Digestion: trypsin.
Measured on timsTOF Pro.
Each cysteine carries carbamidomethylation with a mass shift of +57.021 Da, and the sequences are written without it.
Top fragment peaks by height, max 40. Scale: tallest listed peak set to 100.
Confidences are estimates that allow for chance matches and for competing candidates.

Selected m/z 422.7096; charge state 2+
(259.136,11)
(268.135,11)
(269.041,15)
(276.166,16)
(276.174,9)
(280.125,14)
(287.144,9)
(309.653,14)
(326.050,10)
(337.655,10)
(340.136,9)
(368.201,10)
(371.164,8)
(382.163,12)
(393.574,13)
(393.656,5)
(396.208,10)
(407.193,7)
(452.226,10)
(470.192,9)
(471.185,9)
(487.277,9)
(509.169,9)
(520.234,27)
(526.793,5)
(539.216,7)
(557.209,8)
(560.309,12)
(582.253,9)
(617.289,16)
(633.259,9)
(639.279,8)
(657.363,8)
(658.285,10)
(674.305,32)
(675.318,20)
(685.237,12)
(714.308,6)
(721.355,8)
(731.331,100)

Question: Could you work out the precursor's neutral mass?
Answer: It comes to 843.405 Da, via (m/z − 1.00728) × 2.

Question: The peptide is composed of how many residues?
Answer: Its length is 8 residues.

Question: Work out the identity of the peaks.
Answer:
| m/z | ion |
|---|---|
| 276.166 | y_2 +TR |
| 520.234 | y_4 +ED |
| 617.289 | y_5 +P |
| 674.305 | y_6 +G |
| 337.655 | y_6(2+) |
| 731.331 | y_7 +G |
| 259.136 | y_2-NH3 |
| 714.308 | y_7-NH3 |

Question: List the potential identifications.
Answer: LGGPEDTR
Estimated confidence: 99%